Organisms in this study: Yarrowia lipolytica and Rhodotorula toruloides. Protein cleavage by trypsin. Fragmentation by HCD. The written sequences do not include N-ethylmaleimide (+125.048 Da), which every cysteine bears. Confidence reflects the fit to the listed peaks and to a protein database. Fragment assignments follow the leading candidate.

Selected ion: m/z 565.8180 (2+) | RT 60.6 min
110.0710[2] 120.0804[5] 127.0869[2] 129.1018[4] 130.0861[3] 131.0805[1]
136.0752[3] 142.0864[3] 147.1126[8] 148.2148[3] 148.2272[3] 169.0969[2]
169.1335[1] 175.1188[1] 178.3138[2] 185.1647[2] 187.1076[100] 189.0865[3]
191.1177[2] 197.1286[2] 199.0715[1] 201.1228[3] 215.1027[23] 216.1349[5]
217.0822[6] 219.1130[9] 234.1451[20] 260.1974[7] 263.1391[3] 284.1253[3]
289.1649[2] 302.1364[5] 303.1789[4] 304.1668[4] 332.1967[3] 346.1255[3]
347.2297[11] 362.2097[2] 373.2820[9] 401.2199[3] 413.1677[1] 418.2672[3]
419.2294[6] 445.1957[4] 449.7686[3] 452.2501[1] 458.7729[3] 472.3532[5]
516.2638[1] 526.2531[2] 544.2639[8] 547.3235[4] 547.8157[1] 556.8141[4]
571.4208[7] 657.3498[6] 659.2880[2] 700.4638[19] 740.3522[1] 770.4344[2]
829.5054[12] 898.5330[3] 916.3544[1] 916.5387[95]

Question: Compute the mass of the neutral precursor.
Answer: Mass (neutral) 1129.621 Da, computed as (m/z − 1.00728) × 2.

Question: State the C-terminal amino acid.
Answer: Residue: lysine (K).

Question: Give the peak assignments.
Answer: 129.1018 y1-H2O; 130.0861 y1-NH3; 147.1126 y1; 187.1076 a2; 189.0865 internal SE-CO; 199.0715 internal SE-H2O; 215.1027 b2; 217.0822 internal SE; 260.1974 y2; 284.1253 b3-H2O; 302.1364 b3; 346.1255 internal SEE; 373.2820 y3; 413.1677 b4-H2O; 445.1957 internal VSEE; 449.7686 y8-H2O++; 458.7729 y8++; 472.3532 y4; 556.8141 parent-H2O++; 571.4208 y5; 659.2880 b6; 700.4638 y6; 740.3522 b7-H2O; 829.5054 y7; 898.5330 y8-H2O; 916.5387 y8

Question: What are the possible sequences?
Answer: DVSEEVVILK, 99%

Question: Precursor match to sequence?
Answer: Computed m/z 565.8188, giving -1.4 ppm error.